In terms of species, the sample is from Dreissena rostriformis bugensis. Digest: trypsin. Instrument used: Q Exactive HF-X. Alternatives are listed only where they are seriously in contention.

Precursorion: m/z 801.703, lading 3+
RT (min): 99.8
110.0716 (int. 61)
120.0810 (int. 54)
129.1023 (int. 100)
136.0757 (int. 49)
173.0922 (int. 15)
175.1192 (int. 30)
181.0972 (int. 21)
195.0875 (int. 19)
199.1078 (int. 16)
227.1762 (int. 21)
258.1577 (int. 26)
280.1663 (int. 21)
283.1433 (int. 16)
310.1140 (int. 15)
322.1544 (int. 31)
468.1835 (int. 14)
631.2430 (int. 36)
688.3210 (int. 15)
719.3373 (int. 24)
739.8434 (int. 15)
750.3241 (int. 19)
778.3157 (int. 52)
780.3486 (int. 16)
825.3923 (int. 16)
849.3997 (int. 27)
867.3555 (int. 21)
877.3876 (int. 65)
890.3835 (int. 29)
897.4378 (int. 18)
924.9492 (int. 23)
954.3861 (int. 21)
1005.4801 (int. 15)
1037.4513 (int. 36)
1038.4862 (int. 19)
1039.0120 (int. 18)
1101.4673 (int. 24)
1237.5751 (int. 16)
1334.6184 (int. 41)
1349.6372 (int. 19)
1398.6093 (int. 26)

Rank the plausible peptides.
HGDTGYFVKPTVFSDVTDDM[Oxidation]R
Confidence: almost certain
Close rivals: -

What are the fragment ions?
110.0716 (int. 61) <immonium H>
120.0810 (int. 54) <immonium F>
129.1023 (int. 100) <unassigned>
136.0757 (int. 49) <immonium Y>
173.0922 (int. 15) <unassigned>
175.1192 (int. 30) <y1>
181.0972 (int. 21) <internal-PT-H2O>
195.0875 (int. 19) <b2>
199.1078 (int. 16) <internal-PT>
227.1762 (int. 21) <unassigned>
258.1577 (int. 26) <y2-CH4SO>
280.1663 (int. 21) <unassigned>
283.1433 (int. 16) <unassigned>
310.1140 (int. 15) <b3>
322.1544 (int. 31) <y2>
468.1835 (int. 14) <b5>
631.2430 (int. 36) <b6>
688.3210 (int. 15) <unassigned>
719.3373 (int. 24) <unassigned>
739.8434 (int. 15) <unassigned>
750.3241 (int. 19) <a7>
778.3157 (int. 52) <b7>
780.3486 (int. 16) <unassigned>
825.3923 (int. 16) <unassigned>
849.3997 (int. 27) <unassigned>
867.3555 (int. 21) <y7>
877.3876 (int. 65) <b8>
890.3835 (int. 29) <y8-CH4SO>
897.4378 (int. 18) <unassigned>
924.9492 (int. 23) <unassigned>
954.3861 (int. 21) <y8>
1005.4801 (int. 15) <b9>
1037.4513 (int. 36) <y9-CH4SO>
1038.4862 (int. 19) <y18-H2O++>
1039.0120 (int. 18) <unassigned>
1101.4673 (int. 24) <y9>
1237.5751 (int. 16) <y11-CH4SO>
1334.6184 (int. 41) <y12-CH4SO>
1349.6372 (int. 19) <unassigned>
1398.6093 (int. 26) <y12>

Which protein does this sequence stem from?
Omega-crystallin (DPMN_137936, A0A9D4G6D6, Dreissena polymorpha), residues 366 to 386.

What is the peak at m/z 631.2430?
m/z 631.2430 = b6; the first 6 residues (HGDTGY), charge 1+.